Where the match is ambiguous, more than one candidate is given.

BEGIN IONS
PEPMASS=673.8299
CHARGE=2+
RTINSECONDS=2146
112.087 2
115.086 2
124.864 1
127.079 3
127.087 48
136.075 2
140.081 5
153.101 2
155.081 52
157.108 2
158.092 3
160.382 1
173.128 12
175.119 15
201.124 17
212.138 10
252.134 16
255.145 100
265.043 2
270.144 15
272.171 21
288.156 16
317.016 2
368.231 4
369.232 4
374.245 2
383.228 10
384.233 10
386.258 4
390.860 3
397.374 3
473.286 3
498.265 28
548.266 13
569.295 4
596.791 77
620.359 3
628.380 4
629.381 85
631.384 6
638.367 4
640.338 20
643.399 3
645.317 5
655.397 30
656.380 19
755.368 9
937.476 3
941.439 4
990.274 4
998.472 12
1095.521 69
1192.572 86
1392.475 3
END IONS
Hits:
- GPPPGWDAAPPER - 98%
Mods: none; Mass error: +2.8 ppm; Explained intensity: 52%; Bond coverage: 9 of 12; Protein match: APOBEC1 complementation factor (A1CF, Q9NQ94); Protein's organism: Homo sapiens; Neutral mass: 1345.645 Da; Residues the ladder does not order: P10-E12
Fragment matches: 1192.572 (y11), 596.791 (y11(2+)), 1095.521 (y10), 155.081 (b2), 127.087 (a2), 498.265 (y4), 640.338 (y6), 252.134 (b3), 175.119 (y1), 548.266 (y10(2+)), 998.472 (y9), 755.368 (y7), 645.317 (y12(2+)), 941.439 (y8), 158.092 (y1-NH3), 157.108 (y1-H2O), 112.087 (imm(R-NH3))

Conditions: The sample originates from Homo sapiens. The method of fragmentation was HCD.